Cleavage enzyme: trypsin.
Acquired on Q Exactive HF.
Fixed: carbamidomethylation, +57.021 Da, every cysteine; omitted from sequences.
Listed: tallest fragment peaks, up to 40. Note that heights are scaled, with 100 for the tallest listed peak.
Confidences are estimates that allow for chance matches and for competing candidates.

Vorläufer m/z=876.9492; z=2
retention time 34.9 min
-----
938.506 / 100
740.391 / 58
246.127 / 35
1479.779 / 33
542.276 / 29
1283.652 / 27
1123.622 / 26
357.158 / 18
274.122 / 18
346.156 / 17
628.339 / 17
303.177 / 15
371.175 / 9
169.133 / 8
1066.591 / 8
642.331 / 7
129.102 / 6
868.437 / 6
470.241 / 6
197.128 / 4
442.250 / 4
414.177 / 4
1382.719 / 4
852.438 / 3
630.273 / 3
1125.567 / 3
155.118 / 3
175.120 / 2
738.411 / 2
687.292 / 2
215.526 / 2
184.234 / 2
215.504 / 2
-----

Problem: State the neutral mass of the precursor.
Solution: 1751.884 Da, the result of (m/z minus 1.00728) times 2.

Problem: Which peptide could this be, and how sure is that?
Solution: CLPVCGKPVNPVEQR
Assignment confidence: 99%
Other candidates: none in contention

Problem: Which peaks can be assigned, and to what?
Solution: internal PV-CO at 169.133, y1+ at 175.120, internal PV at 197.128, a2+ at 246.127, b2+ at 274.122, y2+ at 303.177, internal CGK at 346.156, internal PVC at 357.158, b3+ at 371.175, a4+ at 442.250, b4+ at 470.241, internal PVCGK at 542.276, y5+ at 628.339, b5+ at 630.273, y11++ at 642.331, b6+ at 687.292, y13++ at 740.391, parent-NH3++ at 868.437, y8+ at 938.506, y9+ at 1066.591, y10+ at 1123.622, b10+ at 1125.567, y11+ at 1283.652, y12+ at 1382.719, y13+ at 1479.779